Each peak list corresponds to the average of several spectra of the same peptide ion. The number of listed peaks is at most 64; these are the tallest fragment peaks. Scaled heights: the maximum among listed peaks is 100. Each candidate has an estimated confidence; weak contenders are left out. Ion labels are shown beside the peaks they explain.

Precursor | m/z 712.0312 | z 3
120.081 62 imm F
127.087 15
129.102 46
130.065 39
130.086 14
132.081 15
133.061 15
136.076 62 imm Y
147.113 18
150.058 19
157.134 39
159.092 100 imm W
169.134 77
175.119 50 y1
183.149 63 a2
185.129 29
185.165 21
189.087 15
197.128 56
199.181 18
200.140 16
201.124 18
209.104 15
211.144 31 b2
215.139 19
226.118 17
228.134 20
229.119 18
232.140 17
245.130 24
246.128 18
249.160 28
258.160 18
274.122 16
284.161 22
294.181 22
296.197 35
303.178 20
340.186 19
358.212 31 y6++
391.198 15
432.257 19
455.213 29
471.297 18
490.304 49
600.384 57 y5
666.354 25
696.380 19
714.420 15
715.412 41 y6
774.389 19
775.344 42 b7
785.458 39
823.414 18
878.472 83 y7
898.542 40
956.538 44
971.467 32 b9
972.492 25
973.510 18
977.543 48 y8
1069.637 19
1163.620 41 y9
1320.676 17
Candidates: {"LPAEFGC(+57.02)PVWVYDAQIIR": "very likely, 90%"}
Modifications: carbamidomethylation on C7
Calculated monoisotopic mass: 2133.0717 Da
Intensity explained: 38%
Backbone bonds with an ion: 8 of 17
Organism: Escherichia coli
Order taken from the database: L1-P2, A3-C7, P8-V9, A14-I17

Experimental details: Species of origin: Escherichia coli. These are HCD spectra.